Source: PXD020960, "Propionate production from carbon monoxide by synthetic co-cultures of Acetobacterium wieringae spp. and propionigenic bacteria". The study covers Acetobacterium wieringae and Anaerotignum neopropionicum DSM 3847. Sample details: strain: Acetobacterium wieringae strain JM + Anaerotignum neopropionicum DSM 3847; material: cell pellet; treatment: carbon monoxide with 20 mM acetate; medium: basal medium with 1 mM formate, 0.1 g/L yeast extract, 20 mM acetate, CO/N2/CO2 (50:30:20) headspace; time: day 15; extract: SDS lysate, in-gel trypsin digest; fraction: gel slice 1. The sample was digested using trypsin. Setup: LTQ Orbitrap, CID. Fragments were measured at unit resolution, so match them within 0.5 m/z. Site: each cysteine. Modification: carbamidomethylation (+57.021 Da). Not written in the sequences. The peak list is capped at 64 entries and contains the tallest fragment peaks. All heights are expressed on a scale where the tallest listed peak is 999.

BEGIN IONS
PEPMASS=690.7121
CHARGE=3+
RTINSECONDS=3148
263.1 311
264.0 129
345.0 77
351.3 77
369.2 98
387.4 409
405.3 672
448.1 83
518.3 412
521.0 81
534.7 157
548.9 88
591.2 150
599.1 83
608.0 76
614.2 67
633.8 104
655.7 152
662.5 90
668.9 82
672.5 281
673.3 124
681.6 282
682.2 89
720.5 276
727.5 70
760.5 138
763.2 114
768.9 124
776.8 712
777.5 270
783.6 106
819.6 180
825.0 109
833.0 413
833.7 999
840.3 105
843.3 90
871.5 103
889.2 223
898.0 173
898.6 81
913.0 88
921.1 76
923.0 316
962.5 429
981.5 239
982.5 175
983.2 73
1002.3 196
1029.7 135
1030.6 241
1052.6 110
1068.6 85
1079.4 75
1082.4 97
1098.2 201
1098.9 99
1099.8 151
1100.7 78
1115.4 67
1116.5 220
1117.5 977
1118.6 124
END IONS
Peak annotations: 405.3 -> y3+ +EEK | 518.3 -> y4+ +L | 760.5 -> y6+ +EL | 672.5 -> y11++ | 727.5 -> b6+ | 840.3 -> b7+ +I | 1068.6 -> b9+ +EV | 534.7 -> b9++ | 591.2 -> b10++ +I | 655.7 -> b11++ +E | 720.5 -> b12++ +E | 776.8 -> b13++ +L | 833.7 -> b14++ +L | 898.0 -> b15++ +E | 962.5 -> b16++ +E | 614.2 -> y5-NH3+ | 889.2 -> y7+ or b15-H2O++
Peptide call: LLKNEEIEVIEELLEEK
Match confidence: secure
Modified residues: none | Formula: C92H156N20O33 | Calculated monoisotopic mass: 2069.1144 Da | Mass error: +0.0 ppm | Explained intensity: 40% | Cleavages seen: 10 of 16 | Taxon: Acetobacterium wieringae | Order not shown by the fragments: L1-E6, E8-V9